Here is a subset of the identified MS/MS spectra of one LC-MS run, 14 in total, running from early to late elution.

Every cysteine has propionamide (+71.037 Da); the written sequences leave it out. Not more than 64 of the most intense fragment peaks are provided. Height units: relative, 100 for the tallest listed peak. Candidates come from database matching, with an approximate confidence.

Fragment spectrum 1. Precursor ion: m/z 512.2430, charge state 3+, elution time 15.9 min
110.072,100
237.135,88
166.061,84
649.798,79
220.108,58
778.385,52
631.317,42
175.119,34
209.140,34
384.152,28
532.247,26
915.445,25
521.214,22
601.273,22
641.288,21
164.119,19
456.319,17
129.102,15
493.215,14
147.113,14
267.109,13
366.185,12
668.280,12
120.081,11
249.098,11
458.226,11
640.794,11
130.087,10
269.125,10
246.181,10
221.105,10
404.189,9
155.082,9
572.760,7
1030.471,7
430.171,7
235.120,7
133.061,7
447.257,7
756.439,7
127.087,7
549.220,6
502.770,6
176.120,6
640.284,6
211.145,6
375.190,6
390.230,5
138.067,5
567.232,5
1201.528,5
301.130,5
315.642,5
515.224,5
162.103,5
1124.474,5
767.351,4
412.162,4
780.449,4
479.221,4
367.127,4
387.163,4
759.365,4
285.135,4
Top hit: VHPGNDHFVQNDR
ID confidence: almost certain, 99%
Calculated monoisotopic mass: 1533.7073 Da | Cleavages seen: 11 of 12
Peaks accounted for: 110.072 Imm-H, 120.081 Imm-F, 127.087 internal PG-CO, 155.082 internal PG, 175.119 y1, 209.140 a2, 235.120 internal HP, 237.135 b2, 269.125 internal PGN, 285.135 internal HF, 384.152 internal PGND, 387.163 y3-NH3, 404.189 y3, 458.226 y7^2+, 479.221 y12^3+, 515.224 y4-NH3, 521.214 internal PGNDH, 532.247 y4, 572.760 y9^2+, 601.273 y10^2+, 631.317 y5, 640.794 y11-H2O^2+, 641.288 y11-NH3^2+, 649.798 y11^2+, 668.280 internal PGNDHF, 778.385 y6, 915.445 y7, 1030.471 y8, 1201.528 y10
Likely interfering peptide: EHYHPLVK, 2+, precursor 511.78. Ions: 147.113 y1, 246.181 y2, 267.109 b2, 430.171 b3, 456.319 y4, 567.232 b4, 756.439 y6

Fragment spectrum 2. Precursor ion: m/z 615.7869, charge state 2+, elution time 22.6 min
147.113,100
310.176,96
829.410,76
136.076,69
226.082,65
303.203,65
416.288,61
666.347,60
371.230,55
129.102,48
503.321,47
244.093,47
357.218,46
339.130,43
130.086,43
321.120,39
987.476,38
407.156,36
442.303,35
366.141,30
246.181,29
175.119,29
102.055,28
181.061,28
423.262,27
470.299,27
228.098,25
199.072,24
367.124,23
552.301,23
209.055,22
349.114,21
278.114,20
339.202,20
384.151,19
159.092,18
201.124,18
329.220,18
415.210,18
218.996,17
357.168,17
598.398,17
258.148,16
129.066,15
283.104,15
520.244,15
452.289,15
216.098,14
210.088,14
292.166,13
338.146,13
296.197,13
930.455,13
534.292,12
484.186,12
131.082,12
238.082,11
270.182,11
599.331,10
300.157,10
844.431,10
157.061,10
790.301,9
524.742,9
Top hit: ENGTYNEIYK
ID confidence: almost certain, 99%
Calculated monoisotopic mass: 1229.5564 Da | Cleavages seen: 8 of 9
Peaks accounted for: 102.055 a1, 129.102 y1-H2O, 130.086 y1-NH3, 136.076 Imm-Y, 147.113 y1, 216.098 a2, 226.082 b2-H2O, 244.093 b2, 278.114 internal YN, 283.104 b3-H2O, 292.166 y2-H2O, 310.176 y2, 384.151 b4-H2O, 407.156 internal YNE, 415.210 y6^2+, 423.262 y3, 520.244 internal YNEI, 534.292 y4-H2O, 552.301 y4, 666.347 y5, 790.301 b7-H2O, 829.410 y6, 930.455 y7, 987.476 y8

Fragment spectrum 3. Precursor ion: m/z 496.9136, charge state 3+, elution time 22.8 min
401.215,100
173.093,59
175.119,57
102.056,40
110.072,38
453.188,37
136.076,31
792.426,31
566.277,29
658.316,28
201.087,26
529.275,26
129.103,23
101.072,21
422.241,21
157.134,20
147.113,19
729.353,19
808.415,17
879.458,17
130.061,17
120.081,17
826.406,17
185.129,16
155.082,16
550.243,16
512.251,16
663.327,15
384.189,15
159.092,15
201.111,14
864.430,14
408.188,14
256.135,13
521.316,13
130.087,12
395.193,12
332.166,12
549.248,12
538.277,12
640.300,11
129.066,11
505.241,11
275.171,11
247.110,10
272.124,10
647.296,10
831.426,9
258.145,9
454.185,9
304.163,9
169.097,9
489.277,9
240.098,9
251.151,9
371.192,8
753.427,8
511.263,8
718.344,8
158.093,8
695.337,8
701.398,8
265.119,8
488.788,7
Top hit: WEHLPPAEQPER
ID confidence: almost certain, 99%
Calculated monoisotopic mass: 1487.7157 Da | Cleavages seen: 9 of 11
Peaks accounted for: 101.072 Imm-Q, 102.056 Imm-E, 110.072 Imm-H, 158.093 y1-NH3, 159.092 Imm-W, 169.097 internal PA, 173.093 internal AE-CO, 175.119 y1, 201.087 internal AE, 201.111 y3^2+, 251.151 internal HL, 256.135 y4-H2O^2+, 304.163 y2, 332.166 b5^2+, 384.189 y3-NH3, 395.193 internal PPAE, 401.215 y3, 453.188 b3, 511.263 y4-H2O, 512.251 y4-NH3, 529.275 y4, 538.277 a4, 566.277 b4, 640.300 y5-H2O, 658.316 y5, 663.327 b5, 729.353 y6, 826.406 y7, 831.426 b7

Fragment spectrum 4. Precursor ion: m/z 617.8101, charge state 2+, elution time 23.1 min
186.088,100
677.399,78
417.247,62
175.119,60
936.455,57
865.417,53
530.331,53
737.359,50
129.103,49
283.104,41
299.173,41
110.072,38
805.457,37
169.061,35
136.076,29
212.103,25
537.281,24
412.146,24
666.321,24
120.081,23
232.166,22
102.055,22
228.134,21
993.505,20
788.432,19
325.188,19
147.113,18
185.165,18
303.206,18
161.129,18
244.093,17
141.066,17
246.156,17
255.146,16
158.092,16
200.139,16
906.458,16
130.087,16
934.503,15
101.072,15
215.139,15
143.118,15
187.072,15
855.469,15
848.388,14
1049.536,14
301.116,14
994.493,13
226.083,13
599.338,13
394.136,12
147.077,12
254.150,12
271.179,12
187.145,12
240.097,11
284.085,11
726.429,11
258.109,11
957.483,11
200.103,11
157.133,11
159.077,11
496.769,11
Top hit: ANLAQAEAQYR
ID confidence: highly likely, 90%
Calculated monoisotopic mass: 1233.6102 Da | Cleavages seen: 7 of 10
Peaks accounted for: 101.072 Imm-Q, 102.055 Imm-E, 136.076 Imm-Y, 158.092 a2, 169.061 b2-NH3, 175.119 y1, 186.088 b2, 271.179 a3, 299.173 b3, 537.281 y4, 666.321 y5, 737.359 y6, 848.388 y7-NH3, 865.417 y7, 936.455 y8, 1049.536 y9

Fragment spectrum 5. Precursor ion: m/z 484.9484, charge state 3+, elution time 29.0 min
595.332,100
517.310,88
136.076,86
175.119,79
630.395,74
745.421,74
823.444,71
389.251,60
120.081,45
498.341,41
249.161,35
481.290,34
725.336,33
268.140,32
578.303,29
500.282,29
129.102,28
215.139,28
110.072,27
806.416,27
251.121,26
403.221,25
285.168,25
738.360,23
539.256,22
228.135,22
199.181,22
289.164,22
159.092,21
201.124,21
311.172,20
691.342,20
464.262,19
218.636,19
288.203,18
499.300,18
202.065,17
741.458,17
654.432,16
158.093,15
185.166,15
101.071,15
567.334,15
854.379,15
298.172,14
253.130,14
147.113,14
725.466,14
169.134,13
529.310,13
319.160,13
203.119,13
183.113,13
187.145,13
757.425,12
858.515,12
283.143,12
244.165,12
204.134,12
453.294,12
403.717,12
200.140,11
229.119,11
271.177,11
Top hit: QRPVNLDLQTIR
ID confidence: almost certain, 99%
Calculated monoisotopic mass: 1451.8209 Da | Cleavages seen: 9 of 11
Peaks accounted for: 101.071 a1, 158.093 y1-NH3, 175.119 y1, 187.145 internal TI-CO, 200.140 internal NL-CO, 201.124 internal LD-CO, 215.139 internal TI, 228.135 internal NL, 229.119 internal LD, 268.140 b2-NH3, 271.177 y2-NH3, 285.168 b2, 288.203 y2, 289.164 b5-H2O^2+, 298.172 b5^2+, 311.172 internal PVN, 389.251 y3, 403.221 b7-H2O^2+, 453.294 a4, 464.262 b4-NH3, 481.290 b4, 499.300 y4-H2O, 500.282 y4-NH3, 517.310 y4, 567.334 a5, 578.303 b5-NH3, 595.332 b5, 630.395 y5, 745.421 y6, 806.416 b7-NH3, 823.444 b7

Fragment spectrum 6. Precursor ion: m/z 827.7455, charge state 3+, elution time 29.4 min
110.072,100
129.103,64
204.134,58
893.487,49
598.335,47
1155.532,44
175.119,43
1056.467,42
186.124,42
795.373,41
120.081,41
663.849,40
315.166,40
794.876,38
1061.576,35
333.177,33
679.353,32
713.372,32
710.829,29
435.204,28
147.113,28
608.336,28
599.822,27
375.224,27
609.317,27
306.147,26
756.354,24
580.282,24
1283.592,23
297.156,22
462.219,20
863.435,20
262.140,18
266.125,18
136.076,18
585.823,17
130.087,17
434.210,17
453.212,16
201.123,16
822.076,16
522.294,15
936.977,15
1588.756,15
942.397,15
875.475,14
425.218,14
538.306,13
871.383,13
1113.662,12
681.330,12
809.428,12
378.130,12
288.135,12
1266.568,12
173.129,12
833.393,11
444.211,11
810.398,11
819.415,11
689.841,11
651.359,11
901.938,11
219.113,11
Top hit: GKEQHVTIPAHQVNADFFEEGK
ID confidence: almost certain, 99%
Calculated monoisotopic mass: 2480.2084 Da | Cleavages seen: 16 of 21
Peaks accounted for: 110.072 Imm-H, 120.081 Imm-F, 129.103 y1-H2O, 130.087 y1-NH3, 147.113 y1, 173.129 internal VT-CO, 186.124 b2, 201.123 internal VT, 204.134 y2, 266.125 internal QH, 297.156 b3-H2O, 315.166 b3, 333.177 y3, 425.218 b4-H2O, 444.211 y4-H2O, 462.219 y4, 580.282 b5, 599.822 b11^2+, 651.359 a6, 663.849 b12^2+, 679.353 b6, 710.829 y12^2+, 756.354 y6, 794.876 y14^2+, 795.373 y14^2+ iso1, 822.076 parent-NH3^3+, 863.435 b16^2+, 871.383 y7, 875.475 b8-H2O, 893.487 b8, 901.938 y16^2+, 936.977 b17^2+, 1056.467 y9, 1061.576 b10, 1155.532 y10, 1266.568 y11-NH3, 1283.592 y11, 1588.756 y14

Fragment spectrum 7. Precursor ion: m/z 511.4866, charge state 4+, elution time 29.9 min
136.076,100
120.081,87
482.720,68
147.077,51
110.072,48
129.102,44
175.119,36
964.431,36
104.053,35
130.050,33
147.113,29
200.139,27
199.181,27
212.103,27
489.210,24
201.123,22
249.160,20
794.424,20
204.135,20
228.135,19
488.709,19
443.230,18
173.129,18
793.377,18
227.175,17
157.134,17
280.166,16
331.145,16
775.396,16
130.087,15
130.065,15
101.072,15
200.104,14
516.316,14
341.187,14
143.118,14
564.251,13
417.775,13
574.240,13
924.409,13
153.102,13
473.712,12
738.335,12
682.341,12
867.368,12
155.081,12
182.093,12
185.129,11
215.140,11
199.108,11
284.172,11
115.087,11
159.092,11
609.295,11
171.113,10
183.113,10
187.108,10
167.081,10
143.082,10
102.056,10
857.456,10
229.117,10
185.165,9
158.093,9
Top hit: QAMFNPNLYPEEHMHGK
ID confidence: almost certain, 99%
Calculated monoisotopic mass: 2041.9139 Da | Cleavages seen: 8 of 16
Peaks accounted for: 101.072 a1, 102.056 Imm-E, 104.053 Imm-M, 110.072 Imm-H, 120.081 Imm-F, 129.102 y1-H2O, 130.087 y1-NH3, 136.076 Imm-Y, 147.113 y1, 182.093 b2-H2O, 187.108 y2-NH3, 200.104 b2, 200.139 internal NL-CO, 204.135 y2, 212.103 internal NP, 228.135 internal NL, 331.145 b3, 473.712 y8-H2O^2+, 482.720 y8^2+, 564.251 y9^2+, 574.240 b5-H2O, 609.295 y5, 738.335 y6, 964.431 y8

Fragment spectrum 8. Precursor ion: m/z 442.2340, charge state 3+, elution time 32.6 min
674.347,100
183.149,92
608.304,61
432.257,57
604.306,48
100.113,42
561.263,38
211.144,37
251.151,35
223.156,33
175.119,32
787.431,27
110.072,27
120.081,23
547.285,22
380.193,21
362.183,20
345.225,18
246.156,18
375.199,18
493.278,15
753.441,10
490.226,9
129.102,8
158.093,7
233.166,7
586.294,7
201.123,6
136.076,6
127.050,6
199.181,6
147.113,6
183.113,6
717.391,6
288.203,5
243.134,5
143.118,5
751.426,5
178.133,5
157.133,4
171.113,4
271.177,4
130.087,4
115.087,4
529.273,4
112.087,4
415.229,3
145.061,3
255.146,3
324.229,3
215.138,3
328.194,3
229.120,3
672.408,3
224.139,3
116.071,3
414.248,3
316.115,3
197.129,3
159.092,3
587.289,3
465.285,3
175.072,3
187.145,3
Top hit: HIEIDLGDSGLR
ID confidence: almost certain, 99%
Calculated monoisotopic mass: 1323.6783 Da | Cleavages seen: 10 of 11
Peaks accounted for: 110.072 Imm-H, 112.087 Imm-R-NH3, 127.050 internal SG-H2O, 143.118 internal LG-CO, 145.061 internal SG, 158.093 y1-NH3, 171.113 internal LG, 175.119 y1, 201.123 internal ID-CO, 215.138 internal IE-CO, 223.156 a2, 229.120 internal ID, 243.134 internal IE, 251.151 b2, 271.177 y2-NH3, 288.203 y2, 328.194 y3-NH3, 345.225 y3, 362.183 b3-H2O, 380.193 b3, 414.248 y4-H2O, 415.229 y4-NH3, 432.257 y4, 465.285 a4, 493.278 b4, 529.273 y5-H2O, 547.285 y5, 586.294 y6-H2O, 604.306 y6, 608.304 b5, 717.391 y7

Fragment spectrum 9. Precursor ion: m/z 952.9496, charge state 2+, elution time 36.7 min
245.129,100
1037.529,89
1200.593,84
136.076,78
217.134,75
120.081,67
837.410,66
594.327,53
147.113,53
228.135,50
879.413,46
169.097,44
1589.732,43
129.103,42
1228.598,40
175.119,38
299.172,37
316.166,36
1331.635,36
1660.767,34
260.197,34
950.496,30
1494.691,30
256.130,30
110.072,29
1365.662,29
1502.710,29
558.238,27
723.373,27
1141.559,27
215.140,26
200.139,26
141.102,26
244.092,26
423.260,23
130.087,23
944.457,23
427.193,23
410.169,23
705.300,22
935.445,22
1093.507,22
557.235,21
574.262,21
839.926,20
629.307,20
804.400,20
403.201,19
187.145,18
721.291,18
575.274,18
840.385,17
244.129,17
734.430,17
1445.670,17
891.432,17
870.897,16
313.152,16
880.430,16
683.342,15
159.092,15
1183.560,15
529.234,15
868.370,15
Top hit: FPASGNMYSINEGNYIK
ID confidence: almost certain, 99%
Calculated monoisotopic mass: 1903.8774 Da | Cleavages seen: 15 of 16
Peaks accounted for: 120.081 Imm-F, 129.103 y1-H2O, 130.087 y1-NH3, 136.076 Imm-Y, 141.102 internal PA-CO, 147.113 y1, 169.097 internal PA, 200.139 internal IN-CO, 217.134 a2, 228.135 internal IN, 244.092 internal NE, 245.129 b2, 256.130 internal PAS, 260.197 y2, 313.152 internal PASG, 316.166 b3, 403.201 b4, 423.260 y3, 427.193 internal PASGN, 557.235 b6-NH3, 558.238 internal PASGNM, 574.262 b6, 594.327 y5, 705.300 b7, 723.373 y6, 837.410 y7, 868.370 b8, 870.897 y16-NH3^2+, 879.413 y16^2+, 950.496 y8, 1037.529 y9, 1183.560 y10-NH3, 1200.593 y10, 1331.635 y11, 1445.670 y12, 1502.710 y13, 1589.732 y14, 1660.767 y15

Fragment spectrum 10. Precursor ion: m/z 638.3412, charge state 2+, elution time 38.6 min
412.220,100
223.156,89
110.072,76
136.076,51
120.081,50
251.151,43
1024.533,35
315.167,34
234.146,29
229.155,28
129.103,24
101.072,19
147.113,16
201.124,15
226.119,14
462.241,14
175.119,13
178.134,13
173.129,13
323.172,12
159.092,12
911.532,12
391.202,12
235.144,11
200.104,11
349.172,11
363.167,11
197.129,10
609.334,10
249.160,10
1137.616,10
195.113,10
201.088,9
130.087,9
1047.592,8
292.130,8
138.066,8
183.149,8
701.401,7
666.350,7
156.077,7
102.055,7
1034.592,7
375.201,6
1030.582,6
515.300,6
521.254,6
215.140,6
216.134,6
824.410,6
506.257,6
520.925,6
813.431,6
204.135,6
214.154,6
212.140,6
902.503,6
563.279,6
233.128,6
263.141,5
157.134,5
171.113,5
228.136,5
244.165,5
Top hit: VYQAVGFVPPQA
ID confidence: highly likely, 90%
Calculated monoisotopic mass: 1274.6659 Da | Cleavages seen: 5 of 11
Peaks accounted for: 101.072 Imm-Q, 120.081 Imm-F, 136.076 Imm-Y, 200.104 y2-H2O, 201.088 y2-NH3, 228.136 internal AVG, 235.144 a2, 263.141 b2, 315.167 y3, 323.172 internal PPQ, 363.167 internal YQA, 391.202 b3, 412.220 y4, 462.241 b4

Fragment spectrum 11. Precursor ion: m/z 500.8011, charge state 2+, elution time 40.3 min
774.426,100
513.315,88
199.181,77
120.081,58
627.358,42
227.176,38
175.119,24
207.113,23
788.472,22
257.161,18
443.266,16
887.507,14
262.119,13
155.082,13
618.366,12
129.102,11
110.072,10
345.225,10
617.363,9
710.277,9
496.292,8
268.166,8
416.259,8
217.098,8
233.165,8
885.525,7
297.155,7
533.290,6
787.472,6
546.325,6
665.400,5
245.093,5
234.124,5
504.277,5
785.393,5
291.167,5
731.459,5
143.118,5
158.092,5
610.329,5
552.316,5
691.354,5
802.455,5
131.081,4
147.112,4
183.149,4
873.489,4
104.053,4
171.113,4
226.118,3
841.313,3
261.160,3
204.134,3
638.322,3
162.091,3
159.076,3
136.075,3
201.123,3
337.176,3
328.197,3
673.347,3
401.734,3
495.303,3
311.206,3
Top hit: LLFNPAGLR
ID confidence: almost certain, 99%
Calculated monoisotopic mass: 999.5866 Da | Cleavages seen: 7 of 8
Peaks accounted for: 120.081 Imm-F, 143.118 internal GL-CO, 158.092 y1-NH3, 171.113 internal GL, 175.119 y1, 199.181 a2, 226.118 internal PAG, 227.176 b2, 233.165 internal LF-CO, 234.124 internal FN-CO, 257.161 y5^2+, 261.160 internal LF, 262.119 internal FN, 328.197 y3-NH3, 345.225 y3, 416.259 y4, 496.292 y5-NH3, 513.315 y5, 610.329 y6-NH3, 627.358 y6, 774.426 y7, 887.507 y8
Likely interfering peptide: LPGILELSR, 2+, precursor 499.31. Ions: 268.166 b3, 504.277 y4, 617.363 y5, 787.472 y7

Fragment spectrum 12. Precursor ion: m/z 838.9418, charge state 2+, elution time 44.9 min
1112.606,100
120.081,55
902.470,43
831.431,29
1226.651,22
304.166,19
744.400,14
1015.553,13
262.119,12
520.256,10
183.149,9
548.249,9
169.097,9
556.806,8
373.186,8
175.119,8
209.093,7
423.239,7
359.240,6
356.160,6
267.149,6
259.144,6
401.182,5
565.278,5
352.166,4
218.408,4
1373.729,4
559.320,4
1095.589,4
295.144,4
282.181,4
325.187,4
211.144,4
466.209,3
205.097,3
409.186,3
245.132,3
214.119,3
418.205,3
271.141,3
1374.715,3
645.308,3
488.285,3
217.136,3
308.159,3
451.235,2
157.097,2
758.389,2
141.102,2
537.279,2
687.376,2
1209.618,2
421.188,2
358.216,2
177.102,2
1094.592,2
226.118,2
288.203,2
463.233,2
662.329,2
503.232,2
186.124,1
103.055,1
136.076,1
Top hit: VGFFNPIASGQAEALR
ID confidence: almost certain, 99%
Calculated monoisotopic mass: 1675.8682 Da | Cleavages seen: 14 of 15
Peaks accounted for: 120.081 Imm-F, 157.097 b2, 175.119 y1, 177.102 internal GF-CO, 183.149 internal PI-CO, 205.097 internal GF, 211.144 internal PI, 262.119 internal FN, 267.149 internal FF-CO, 282.181 internal PIA, 288.203 y2, 295.144 internal FF, 304.166 b3, 325.187 internal NPI, 352.166 internal GFF, 359.240 y3, 409.186 internal FFN, 423.239 a4, 451.235 b4, 466.209 internal GFFN, 488.285 y4, 537.279 a5, 548.249 b5-NH3, 556.806 y11^2+, 559.320 y5, 565.278 b5, 645.308 b6-NH3, 662.329 b6, 687.376 y6, 744.400 y7, 758.389 b7-NH3, 831.431 y8, 902.470 y9, 1015.553 y10, 1094.592 y11-H2O, 1095.589 y11-NH3, 1112.606 y11, 1209.618 y12-NH3, 1226.651 y12, 1373.729 y13

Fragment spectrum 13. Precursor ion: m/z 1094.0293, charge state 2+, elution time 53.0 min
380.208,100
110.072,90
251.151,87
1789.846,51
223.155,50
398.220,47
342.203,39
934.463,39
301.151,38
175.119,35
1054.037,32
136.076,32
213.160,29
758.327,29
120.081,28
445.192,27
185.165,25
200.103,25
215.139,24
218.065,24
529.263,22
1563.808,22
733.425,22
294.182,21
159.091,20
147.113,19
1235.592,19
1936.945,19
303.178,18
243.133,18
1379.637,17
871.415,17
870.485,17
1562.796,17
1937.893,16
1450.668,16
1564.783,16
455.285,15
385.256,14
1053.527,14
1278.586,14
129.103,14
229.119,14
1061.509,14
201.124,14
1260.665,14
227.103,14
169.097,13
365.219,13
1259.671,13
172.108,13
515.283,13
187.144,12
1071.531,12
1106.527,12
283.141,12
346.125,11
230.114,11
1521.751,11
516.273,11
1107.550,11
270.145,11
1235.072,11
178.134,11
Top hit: HLFPELATGDEMMALVEQR
ID confidence: highly likely, 90%
Calculated monoisotopic mass: 2186.0500 Da | Cleavages seen: 8 of 18
Peaks accounted for: 110.072 Imm-H, 120.081 Imm-F, 175.119 y1, 223.155 a2, 230.114 internal ATG, 251.151 b2, 303.178 y2, 342.203 internal LVE, 380.208 b3-H2O, 398.220 b3, 1106.527 y9, 1278.586 y11, 1379.637 y12, 1450.668 y13, 1789.846 y16

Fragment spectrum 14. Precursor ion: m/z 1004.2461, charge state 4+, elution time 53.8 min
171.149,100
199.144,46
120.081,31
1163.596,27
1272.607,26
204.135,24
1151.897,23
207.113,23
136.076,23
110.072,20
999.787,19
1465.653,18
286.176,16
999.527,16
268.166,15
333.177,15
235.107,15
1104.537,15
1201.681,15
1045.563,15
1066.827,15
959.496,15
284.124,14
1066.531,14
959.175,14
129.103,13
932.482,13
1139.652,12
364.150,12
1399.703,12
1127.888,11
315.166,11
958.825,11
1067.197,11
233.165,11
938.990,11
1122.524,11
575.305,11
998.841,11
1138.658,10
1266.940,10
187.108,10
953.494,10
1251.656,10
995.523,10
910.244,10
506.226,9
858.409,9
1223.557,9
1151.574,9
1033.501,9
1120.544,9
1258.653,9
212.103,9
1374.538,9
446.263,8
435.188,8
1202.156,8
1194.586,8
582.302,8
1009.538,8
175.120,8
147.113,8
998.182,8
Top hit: VVSFEAALVAYADREHAELLNHINQTGNFNDEIEGK
ID confidence: highly likely, 90%
Calculated monoisotopic mass: 4012.9555 Da | Cleavages seen: 16 of 35
Peaks accounted for: 110.072 Imm-H, 120.081 Imm-F, 129.103 y1-H2O, 136.076 Imm-Y, 147.113 y1, 171.149 a2, 187.108 y2-NH3, 199.144 b2, 204.135 y2, 207.113 internal SF-CO, 235.107 internal SF, 268.166 b3-H2O, 286.176 b3, 315.166 y3-H2O, 333.177 y3, 364.150 internal SFE, 435.188 internal SFEA, 446.263 y4, 575.305 y5, 858.409 y15^2+, 1033.501 y27^3+, 1066.531 y28^3+, 1122.524 y10, 1127.888 y30^3+, 1151.574 y31^3+, 1194.586 y32^3+, 1223.557 y11, 1272.607 y34^3+, 1465.653 y13

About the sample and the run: The sample was digested using trypsin. Instrument: Q Exactive.